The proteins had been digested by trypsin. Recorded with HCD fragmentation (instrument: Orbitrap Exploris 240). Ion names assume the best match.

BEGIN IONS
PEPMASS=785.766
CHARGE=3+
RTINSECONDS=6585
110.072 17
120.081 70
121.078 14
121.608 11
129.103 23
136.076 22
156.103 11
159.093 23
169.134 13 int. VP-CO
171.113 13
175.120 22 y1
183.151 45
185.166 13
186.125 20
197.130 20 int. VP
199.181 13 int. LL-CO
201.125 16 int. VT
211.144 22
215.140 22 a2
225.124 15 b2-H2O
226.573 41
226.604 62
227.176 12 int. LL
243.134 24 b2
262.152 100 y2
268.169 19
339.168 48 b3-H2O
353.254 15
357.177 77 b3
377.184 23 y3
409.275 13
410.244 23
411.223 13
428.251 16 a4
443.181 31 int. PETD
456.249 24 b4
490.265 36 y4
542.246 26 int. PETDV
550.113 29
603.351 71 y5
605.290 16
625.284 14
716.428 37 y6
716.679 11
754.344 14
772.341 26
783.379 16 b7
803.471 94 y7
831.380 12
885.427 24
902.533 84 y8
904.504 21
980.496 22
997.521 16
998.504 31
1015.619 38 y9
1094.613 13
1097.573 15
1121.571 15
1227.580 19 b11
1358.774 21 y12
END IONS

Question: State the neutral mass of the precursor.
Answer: With 1.00728 as the proton mass, (m/z − 1.00728) × 3 = 2354.276 Da.

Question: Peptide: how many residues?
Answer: The peptide is 21 residues long.

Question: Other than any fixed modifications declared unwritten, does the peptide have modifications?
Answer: No, none.

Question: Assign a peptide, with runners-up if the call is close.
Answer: ELNVPETDVTELLVSLILDSR
Probability correct: 0.99